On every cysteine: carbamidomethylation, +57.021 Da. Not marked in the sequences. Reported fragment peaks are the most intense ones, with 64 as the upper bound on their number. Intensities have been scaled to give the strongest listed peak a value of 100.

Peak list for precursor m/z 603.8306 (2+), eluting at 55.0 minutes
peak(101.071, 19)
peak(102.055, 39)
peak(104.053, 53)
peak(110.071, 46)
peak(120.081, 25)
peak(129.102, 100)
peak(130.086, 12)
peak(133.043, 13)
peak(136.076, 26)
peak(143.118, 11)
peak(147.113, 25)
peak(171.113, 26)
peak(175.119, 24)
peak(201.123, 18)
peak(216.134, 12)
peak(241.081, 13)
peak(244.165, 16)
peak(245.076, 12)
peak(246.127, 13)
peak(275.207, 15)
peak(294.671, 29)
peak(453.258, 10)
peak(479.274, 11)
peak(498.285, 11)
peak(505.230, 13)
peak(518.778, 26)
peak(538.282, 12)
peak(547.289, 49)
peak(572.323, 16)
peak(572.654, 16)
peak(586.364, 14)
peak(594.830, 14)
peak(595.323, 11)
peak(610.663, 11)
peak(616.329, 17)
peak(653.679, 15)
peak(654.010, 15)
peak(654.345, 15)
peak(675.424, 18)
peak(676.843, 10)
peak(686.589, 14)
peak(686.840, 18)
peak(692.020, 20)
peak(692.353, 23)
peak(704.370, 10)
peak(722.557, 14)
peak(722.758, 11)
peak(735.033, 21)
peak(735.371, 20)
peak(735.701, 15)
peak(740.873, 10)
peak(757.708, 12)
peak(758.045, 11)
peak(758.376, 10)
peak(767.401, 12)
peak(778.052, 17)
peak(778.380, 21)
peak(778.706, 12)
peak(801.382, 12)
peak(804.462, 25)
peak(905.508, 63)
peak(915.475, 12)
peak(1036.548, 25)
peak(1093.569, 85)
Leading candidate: IGMTETWLKK 0.99
Modifications: none
Share of listed intensity explained: 46%
Cleavages seen: 7 of 9
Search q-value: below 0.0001
What each peak is:
ion	m/z
immonium E	102.055
immonium M	104.053
y1-H2O	129.102
y1-NH3	130.086
a2	143.118
y1	147.113
b2	171.113
y2	275.207
y7^2+	453.258
y8^2+	518.778
y9-H2O^2+	538.282
y9^2+	547.289
prec-H2O^2+	594.830
prec-NH3^2+	595.323
y5	675.424
y6	804.462
y7	905.508
y8	1036.548
y9	1093.569

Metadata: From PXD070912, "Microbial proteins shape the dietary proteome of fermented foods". The sample: material: tempeh; extract: SDS lysate, S-Trap tryptic peptides. Digest: trypsin. The instrument was Orbitrap Exploris 480, and the fragmentation method was HCD.